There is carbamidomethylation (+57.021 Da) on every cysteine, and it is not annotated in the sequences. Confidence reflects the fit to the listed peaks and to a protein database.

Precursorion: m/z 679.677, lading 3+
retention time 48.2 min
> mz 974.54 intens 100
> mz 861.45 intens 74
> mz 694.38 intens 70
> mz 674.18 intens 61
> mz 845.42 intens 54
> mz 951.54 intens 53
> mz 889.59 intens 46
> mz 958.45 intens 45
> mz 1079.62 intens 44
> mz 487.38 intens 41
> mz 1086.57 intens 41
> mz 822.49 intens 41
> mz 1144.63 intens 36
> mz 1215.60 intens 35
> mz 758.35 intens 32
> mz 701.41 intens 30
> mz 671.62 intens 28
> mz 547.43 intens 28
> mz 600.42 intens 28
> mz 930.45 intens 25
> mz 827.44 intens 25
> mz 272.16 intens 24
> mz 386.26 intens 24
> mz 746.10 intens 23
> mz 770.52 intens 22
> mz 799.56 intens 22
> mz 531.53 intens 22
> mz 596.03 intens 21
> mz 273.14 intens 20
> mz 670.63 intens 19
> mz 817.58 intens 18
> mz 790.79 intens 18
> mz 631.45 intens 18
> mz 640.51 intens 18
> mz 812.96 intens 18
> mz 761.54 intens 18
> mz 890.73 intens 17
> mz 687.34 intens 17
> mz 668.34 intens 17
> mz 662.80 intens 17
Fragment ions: 272.16 is y2+ +PR; 547.43 is y4+ +FQ; 694.38 is y5+ +F; 822.49 is y6+ +K; 951.54 is y7+ +E; 1079.62 is y8+ +Q; 640.51 is y10++ +SI; 687.34 is b6+; 758.35 is b7+ +A; 845.42 is b8+ +S; 958.45 is b9+ +I; 1086.57 is b10+ +Q; 1215.60 is b11+ +E; 746.10 is b13++ +KF; 531.53 is y8-H2O++; 631.45 is y10-H2O++; 827.44 is b8-H2O+
Sequence: GERSEQASIQEKFFQPR
Reliability: 99%
Runners-up: none
PTMs: none
Intensity explained: 45%
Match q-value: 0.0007
Organism: Pogona vitticeps
Observed mass: 2036.009 Da

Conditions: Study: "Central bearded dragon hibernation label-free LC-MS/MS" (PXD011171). The sample material stems from Pogona vitticeps. The protease here was trypsin. Measurements were performed with Orbitrap Fusion Lumos as the instrument. Fragment tolerance: 0.5 m/z.